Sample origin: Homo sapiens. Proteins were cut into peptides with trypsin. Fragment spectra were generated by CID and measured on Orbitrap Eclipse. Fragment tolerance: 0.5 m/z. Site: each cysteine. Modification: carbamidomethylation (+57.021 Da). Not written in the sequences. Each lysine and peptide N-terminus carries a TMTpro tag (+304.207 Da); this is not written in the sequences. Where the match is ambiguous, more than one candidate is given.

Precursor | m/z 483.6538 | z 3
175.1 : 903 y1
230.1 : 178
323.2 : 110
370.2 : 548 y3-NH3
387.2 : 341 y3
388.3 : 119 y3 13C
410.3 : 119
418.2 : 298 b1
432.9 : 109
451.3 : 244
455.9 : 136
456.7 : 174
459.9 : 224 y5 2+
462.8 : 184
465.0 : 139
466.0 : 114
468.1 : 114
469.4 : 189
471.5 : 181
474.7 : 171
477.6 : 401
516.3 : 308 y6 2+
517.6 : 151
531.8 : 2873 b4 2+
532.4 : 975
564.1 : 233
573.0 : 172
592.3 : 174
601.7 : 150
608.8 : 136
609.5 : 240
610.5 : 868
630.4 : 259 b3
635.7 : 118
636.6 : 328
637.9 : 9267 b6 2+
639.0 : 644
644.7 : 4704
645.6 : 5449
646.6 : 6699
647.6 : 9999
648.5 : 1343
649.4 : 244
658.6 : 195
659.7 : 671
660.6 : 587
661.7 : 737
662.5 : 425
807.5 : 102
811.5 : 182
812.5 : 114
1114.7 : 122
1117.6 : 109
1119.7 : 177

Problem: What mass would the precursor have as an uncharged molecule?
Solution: The m/z less the proton mass (1.00728), all multiplied by 3, is 1447.940 Da.

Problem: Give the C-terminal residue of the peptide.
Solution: Arginine (R).

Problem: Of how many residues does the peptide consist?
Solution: Length: 7 residues.

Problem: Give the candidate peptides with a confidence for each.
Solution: ILVKPDR (95%)

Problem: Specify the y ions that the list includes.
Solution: y1, y3, y5 and y6.

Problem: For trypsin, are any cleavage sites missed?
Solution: Missed cleavages: none.